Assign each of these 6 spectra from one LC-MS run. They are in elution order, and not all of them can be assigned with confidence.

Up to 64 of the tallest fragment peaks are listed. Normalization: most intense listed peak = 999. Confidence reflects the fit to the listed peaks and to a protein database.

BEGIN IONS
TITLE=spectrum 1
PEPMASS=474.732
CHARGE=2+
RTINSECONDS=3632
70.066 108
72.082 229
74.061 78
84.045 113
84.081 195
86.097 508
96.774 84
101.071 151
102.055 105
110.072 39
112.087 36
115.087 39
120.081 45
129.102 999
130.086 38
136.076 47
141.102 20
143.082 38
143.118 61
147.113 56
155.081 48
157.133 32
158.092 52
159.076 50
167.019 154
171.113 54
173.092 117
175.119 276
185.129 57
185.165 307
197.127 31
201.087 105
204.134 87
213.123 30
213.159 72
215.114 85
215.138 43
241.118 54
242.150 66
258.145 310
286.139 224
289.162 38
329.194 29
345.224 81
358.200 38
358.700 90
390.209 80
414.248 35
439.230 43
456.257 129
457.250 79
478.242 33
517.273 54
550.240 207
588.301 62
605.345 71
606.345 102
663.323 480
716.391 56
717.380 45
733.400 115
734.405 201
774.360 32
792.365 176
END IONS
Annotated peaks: {"y1 +R": 175.119, "y3 +GG": 289.162, "y4 +T": 390.209, "y5 +C[Carbamidomethyl]": 550.240, "y6 +L": 663.323, "y7 +E": 792.365, "b2 +[Carbamidomethyl]-VE": 286.139, "y1-NH3": 158.092, "y2-NH3": 215.114, "a1": 129.102, "a2": 258.145, "internal TG": 159.076, "immonium V": 72.082, "immonium T": 74.061, "immonium E-H2O": 84.045, "immonium L/I": 86.097, "immonium E": 102.055, "immonium R-NH3": 112.087}
Suggested sequence: [Carbamidomethyl]-VELC[Carbamidomethyl]TGGR (probable)
Modified residues: carbamidomethylation on the N-terminus and carbamidomethylation on C4; Bonds covered: 6 of 7

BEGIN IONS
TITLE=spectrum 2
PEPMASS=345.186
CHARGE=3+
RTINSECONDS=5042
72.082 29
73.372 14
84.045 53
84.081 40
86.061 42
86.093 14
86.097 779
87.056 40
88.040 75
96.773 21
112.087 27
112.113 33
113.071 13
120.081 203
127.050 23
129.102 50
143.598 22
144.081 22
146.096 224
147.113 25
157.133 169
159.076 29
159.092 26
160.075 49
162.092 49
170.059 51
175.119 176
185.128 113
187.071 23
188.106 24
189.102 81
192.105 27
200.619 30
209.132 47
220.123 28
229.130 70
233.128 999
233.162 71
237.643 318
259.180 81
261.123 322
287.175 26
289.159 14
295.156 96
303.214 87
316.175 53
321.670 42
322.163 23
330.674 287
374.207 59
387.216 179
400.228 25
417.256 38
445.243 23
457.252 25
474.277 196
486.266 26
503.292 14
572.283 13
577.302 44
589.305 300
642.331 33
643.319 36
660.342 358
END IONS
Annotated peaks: {"y1 +R": 175.119, "y2 +K": 303.214, "y3 +N": 417.256, "y3^2+": 209.132, "y4 +G": 474.277, "y4^2+": 237.643, "y5 +D": 589.305, "y5^2+": 295.156, "y6 +A": 660.342, "y6^2+": 330.674, "y7^2+ +I": 387.216, "b2 +[Delta:H(2)C(2)]-SF": 261.123, "b3 +I": 374.207, "b4 +A": 445.243, "y2-NH3^2+": 143.598, "y3-NH3": 400.228, "y3-NH3^2+": 200.619, "y4-NH3": 457.252, "y4-NH3^2+": 229.130, "y5-NH3": 572.283, "y6-H2O": 642.331, "y6-NH3": 643.319, "y6-H2O^2+": 321.670, "y6-NH3^2+": 322.163, "a1": 86.061, "a2": 233.128, "internal IA-CO": 157.133, "internal AD-CO": 159.076, "internal IA": 185.128, "internal AD": 187.071, "immonium K-NH3": 84.081, "immonium L/I": 86.097, "immonium N": 87.056, "immonium D": 88.040, "immonium R-NH3": 112.087, "immonium F": 120.081}
Suggested sequence: [Delta:H(2)C(2)]-SFIADGNKR (probable)
Modified residues: an acetaldehyde adduct on the N-terminus; Bonds covered: 7 of 8

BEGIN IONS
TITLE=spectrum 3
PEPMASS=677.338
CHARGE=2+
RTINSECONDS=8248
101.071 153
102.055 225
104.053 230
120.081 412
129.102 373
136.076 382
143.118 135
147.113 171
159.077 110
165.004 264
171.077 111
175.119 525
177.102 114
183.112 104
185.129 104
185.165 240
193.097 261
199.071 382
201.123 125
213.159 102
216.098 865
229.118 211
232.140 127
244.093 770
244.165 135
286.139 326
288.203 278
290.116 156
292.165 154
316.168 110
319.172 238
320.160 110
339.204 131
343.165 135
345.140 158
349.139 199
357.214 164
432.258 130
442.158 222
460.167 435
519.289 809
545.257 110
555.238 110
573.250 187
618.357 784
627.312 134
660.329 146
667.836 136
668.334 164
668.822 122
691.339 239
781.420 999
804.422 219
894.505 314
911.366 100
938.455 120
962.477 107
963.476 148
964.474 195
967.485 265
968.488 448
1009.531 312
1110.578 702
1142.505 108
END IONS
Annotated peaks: {"y1 +R": 175.119, "y2 +G": 232.140, "y3 +S": 319.172, "y4 +L": 432.258, "y5 +S": 519.289, "y6 +V": 618.357, "y7 +Y": 781.420, "y8 +L": 894.505, "y9 +D": 1009.531, "y10 +T": 1110.578, "b2 +[Carbamidomethyl]-GE": 244.093, "b3 +T": 345.140, "b4 +D": 460.167, "b5 +L": 573.250, "b4-H2O": 442.158, "b5-H2O": 555.238, "a2": 216.098, "a5": 545.257, "precursor-H2O^2+": 668.334, "precursor-NH3^2+": 668.822, "internal SL-H2O": 183.112, "internal SL": 201.123, "internal DL": 229.118, "immonium E": 102.055, "immonium Y": 136.076}
Suggested sequence: [Carbamidomethyl]-GETDLYVSLSGR (favoured); GE[Carbamidomethyl]TDLYVSLSGR (outside chance)

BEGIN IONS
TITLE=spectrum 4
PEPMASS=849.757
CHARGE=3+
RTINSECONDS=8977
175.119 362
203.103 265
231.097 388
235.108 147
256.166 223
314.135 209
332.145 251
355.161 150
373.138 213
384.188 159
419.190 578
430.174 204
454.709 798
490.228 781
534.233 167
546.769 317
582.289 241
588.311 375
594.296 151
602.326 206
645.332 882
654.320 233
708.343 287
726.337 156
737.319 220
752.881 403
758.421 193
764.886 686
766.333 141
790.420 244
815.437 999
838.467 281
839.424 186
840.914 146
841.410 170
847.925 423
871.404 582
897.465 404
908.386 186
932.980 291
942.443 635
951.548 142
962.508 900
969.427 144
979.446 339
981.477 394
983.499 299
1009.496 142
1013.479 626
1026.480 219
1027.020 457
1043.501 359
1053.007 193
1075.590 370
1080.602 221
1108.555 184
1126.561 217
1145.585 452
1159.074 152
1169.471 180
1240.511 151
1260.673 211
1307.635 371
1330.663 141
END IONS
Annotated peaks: {"y1 +R": 175.119, "y5": 588.311, "y6 +G": 645.332, "y7 +L": 758.421, "y8 +G": 815.437, "y9 +F": 962.508, "y10 +L": 1075.590, "y11^2+ +Q": 602.326, "y12 +G": 1260.673, "y14^2+ +PM[Oxidation]": 752.881, "b9": 1043.501, "b9-NH3": 1026.480, "internal PM[Oxidation]GQ": 430.174}
Suggested sequence: IDTEKDINNPM[Oxidation]GQLFGLGPSTQR (uncertain)

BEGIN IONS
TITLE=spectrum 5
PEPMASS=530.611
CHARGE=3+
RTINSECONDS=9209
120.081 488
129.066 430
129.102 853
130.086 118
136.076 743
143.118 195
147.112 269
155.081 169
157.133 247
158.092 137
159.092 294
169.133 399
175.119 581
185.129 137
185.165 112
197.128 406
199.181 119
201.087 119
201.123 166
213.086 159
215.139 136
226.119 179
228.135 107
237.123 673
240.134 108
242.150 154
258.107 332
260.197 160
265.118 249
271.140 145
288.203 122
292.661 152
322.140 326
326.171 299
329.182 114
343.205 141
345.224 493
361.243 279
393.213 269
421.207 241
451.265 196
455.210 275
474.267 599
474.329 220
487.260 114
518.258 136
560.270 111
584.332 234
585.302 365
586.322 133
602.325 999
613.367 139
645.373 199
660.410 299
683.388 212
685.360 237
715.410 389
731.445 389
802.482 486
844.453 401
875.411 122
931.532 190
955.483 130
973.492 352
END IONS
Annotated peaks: {"y1 +R": 175.119, "y2 +I": 288.203, "y3 +G": 345.224, "y4 +E": 474.267, "y5 +Q": 602.325, "y6 +I": 715.410, "y7 +E": 844.453, "y8 +E": 973.492, "b2 +TY": 265.118, "b3 +G": 322.140, "b4 +V": 421.207, "b5 +P": 518.258, "b8 +VEE": 875.411, "y1-NH3": 158.092, "y5-H2O^2+": 292.661, "y8-H2O": 955.483, "a2": 237.123, "a4": 393.213, "internal VP-CO": 169.133, "internal VP": 197.128, "internal IQ": 242.150, "internal QE": 258.107, "internal PVE": 326.171, "internal PVEE": 455.210, "immonium Y": 136.076}
Suggested sequence: TYGVPVEEIQEGIR (secure)
Modified residues: none; Bonds covered: 12 of 13; Cleavage: one end was not made by the enzyme

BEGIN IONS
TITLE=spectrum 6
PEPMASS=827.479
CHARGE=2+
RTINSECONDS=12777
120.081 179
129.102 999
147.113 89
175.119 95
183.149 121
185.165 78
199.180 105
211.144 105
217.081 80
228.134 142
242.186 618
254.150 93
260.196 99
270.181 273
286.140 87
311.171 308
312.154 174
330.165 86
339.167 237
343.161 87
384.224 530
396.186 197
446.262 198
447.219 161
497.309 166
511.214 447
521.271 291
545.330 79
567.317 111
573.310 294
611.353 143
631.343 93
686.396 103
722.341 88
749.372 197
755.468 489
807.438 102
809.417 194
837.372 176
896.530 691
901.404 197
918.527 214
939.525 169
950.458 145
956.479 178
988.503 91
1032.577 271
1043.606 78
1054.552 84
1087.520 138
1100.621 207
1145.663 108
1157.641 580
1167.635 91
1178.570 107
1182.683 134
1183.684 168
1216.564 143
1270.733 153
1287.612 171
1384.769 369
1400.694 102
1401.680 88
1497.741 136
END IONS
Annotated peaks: {"y1 +R": 175.119, "y5": 573.310, "y6 +I": 686.396, "y8 +PL": 896.530, "y9 +F": 1043.606, "y10 +G": 1100.621, "y11 +G": 1157.641, "y12 +L": 1270.733, "y13 +N": 1384.769, "b2 +[Carbamidomethyl]-VL": 270.181, "b3 +N": 384.224, "b4 +L": 497.309, "b6 +GG": 611.353, "a1": 129.102, "a2": 242.186, "internal PL-CO": 183.149, "internal PL": 211.144, "internal LN": 228.134, "immonium F": 120.081}
Suggested sequence: [Carbamidomethyl]-VLNLGGFPLIGINNR (favoured)

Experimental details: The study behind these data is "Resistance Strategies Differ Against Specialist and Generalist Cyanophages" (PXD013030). Sample conditions: organism: Synechococcus; treatment: cyanophage infection. Enzyme: trypsin. Which instrument and fragmentation? Q Exactive and HCD.